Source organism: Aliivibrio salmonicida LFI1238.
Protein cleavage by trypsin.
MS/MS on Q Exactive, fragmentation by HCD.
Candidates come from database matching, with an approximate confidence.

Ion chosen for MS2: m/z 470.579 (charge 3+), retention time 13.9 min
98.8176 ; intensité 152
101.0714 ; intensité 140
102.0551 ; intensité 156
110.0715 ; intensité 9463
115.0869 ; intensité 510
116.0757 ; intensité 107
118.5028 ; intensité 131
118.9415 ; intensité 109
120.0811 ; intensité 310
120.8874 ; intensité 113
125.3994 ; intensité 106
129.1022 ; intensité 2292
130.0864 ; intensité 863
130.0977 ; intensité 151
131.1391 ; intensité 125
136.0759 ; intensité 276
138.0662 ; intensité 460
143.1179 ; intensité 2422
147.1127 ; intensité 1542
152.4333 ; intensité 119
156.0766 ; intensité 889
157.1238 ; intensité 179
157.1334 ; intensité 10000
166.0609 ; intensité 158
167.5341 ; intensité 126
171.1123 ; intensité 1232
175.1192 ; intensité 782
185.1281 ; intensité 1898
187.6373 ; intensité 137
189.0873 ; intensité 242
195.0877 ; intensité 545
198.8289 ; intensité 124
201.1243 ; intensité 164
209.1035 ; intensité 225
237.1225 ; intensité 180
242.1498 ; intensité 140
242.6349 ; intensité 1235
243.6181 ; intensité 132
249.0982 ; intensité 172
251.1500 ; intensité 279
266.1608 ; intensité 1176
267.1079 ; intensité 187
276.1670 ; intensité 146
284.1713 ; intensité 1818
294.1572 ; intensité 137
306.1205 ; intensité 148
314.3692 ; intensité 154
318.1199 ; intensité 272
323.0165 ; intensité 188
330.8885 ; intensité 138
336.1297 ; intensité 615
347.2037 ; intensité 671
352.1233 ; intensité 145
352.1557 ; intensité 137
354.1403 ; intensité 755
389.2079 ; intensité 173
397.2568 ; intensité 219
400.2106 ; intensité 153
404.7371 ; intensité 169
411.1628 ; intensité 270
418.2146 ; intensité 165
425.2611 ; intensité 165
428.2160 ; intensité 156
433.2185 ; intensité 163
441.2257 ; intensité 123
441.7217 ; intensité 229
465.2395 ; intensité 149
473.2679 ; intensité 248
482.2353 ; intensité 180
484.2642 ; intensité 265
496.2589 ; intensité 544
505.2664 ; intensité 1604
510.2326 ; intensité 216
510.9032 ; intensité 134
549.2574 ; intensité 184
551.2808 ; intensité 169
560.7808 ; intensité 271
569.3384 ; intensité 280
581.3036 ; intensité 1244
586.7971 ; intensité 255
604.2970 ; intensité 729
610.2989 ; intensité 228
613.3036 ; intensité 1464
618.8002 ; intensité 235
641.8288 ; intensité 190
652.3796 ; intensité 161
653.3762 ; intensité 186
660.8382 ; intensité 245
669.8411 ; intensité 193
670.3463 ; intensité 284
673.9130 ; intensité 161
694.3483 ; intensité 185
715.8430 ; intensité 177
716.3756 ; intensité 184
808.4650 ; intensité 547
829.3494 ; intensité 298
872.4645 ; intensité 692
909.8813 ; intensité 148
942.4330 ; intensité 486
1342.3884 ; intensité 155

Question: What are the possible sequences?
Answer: ALSEHGVM[Oxidation]TAIHK
Match probability: 99%

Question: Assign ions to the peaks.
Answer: 147.1127 is y1, 284.1713 is y2, 397.2568 is y3, 569.3384 is y5, 716.3756 is y6, 872.4645 is y8, 505.2664 is y9(2+), 613.3036 is y11(2+), 669.8411 is y12(2+), 185.1281 is b2, 694.3483 is b7, 942.4330 is b9, 129.1022 is y1-H2O, 130.0864 is y1-NH3, 266.1608 is y2-H2O, 276.1670 is y5-H2O(2+), 652.3796 is y6-CH4SO, 808.4650 is y8-CH4SO, 473.2679 is y9-CH4SO(2+), 496.2589 is y9-H2O(2+), 560.7808 is y10-H2O(2+), 581.3036 is y11-CH4SO(2+), 604.2970 is y11-H2O(2+), 660.8382 is y12-H2O(2+), 157.1334 is a2, 195.0877 is int HG, 201.1243 is int LS, 249.0982 is int EH-H2O, 251.1500 is int IH, 267.1079 is int EH, 294.1572 is int HGV, 336.1297 is int SEH-H2O, 354.1403 is int SEH, 411.1628 is int SEHG, 102.0551 is immonium E, 110.0715 is immonium H, 670.3463 is y12(2+)+i

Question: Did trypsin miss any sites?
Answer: Count: 0.

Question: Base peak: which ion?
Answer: Assignment for m/z 157.1334: a2, i.e. the first 2 residues (AL), charge 1+, minus CO.

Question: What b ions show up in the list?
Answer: b2, b7 and b9.

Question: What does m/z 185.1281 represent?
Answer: The peak at m/z 185.1281 is the ion b2, which here means the first 2 residues (AL), charge 1+.